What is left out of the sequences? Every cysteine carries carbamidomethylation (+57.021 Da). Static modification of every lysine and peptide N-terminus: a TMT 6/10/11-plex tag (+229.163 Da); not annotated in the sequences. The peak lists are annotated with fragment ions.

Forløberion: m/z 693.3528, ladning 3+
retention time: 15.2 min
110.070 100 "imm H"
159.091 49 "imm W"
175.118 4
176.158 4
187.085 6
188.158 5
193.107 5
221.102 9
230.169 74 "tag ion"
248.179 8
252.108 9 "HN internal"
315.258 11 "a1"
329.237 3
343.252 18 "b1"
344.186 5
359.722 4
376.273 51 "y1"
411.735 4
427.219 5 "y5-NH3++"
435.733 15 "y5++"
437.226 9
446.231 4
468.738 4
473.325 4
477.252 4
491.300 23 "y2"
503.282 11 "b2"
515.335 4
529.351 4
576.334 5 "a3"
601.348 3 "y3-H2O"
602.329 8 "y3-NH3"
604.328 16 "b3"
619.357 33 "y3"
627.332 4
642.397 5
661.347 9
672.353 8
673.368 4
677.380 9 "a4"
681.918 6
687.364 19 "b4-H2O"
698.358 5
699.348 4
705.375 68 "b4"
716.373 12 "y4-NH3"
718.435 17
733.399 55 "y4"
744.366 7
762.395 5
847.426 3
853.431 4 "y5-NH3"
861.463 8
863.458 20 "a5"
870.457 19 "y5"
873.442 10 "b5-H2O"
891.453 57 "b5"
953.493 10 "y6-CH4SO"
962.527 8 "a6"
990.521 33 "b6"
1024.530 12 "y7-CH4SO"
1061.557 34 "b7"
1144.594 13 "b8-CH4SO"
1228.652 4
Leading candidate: ICTTWVAM(+15.99)HNQDK [very high]
Calculated monoisotopic mass: 2077.0491 Da
Mass error: -6.0 ppm
Share of listed intensity explained: 82%
Bonds covered: 12 of 12
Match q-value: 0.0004
Order not shown by the fragments: none

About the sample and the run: Protein digestion was performed with trypsin. Fragmented by HCD.